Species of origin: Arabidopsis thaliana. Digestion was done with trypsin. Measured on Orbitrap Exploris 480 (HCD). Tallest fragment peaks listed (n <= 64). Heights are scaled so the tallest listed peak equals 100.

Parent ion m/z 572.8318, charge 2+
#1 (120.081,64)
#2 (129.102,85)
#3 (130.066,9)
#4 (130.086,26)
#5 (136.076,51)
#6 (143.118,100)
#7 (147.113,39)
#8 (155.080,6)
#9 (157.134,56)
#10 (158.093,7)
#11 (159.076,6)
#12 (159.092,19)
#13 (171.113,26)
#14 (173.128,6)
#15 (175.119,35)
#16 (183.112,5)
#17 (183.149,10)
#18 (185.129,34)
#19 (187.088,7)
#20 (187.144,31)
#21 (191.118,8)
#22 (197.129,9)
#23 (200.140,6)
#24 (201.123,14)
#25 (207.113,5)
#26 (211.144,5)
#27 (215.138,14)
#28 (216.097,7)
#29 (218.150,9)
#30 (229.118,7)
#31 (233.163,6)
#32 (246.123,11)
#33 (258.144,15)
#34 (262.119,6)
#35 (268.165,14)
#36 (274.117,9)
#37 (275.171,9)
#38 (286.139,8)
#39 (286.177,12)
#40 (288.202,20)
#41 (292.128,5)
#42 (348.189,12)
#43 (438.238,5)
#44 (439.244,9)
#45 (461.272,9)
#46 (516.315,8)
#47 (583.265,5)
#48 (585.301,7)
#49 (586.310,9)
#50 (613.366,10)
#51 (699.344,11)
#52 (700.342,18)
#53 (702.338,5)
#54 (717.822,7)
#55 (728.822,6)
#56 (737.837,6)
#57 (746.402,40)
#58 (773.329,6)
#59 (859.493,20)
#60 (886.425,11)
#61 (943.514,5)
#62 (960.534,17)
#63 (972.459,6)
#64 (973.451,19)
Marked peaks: 129.10 -> y1-H2O, 130.09 -> y1-NH3, 147.11 -> y1, 157.13 -> a2, 185.13 -> b2, 268.17 -> b3-H2O, 286.14 -> internal GEV, 286.18 -> b3, 348.19 -> y3, 461.27 -> y4, 746.40 -> y7, 859.49 -> y8, 943.51 -> y9-NH3, 960.53 -> y9
Proposed peptide: AITLGEVLNSK
Confidence: firm
Explained intensity: 35% | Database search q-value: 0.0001 | Observed mass: 1143.649 Da | Order taken from the database: A1-I2, G5-V7, N9-S10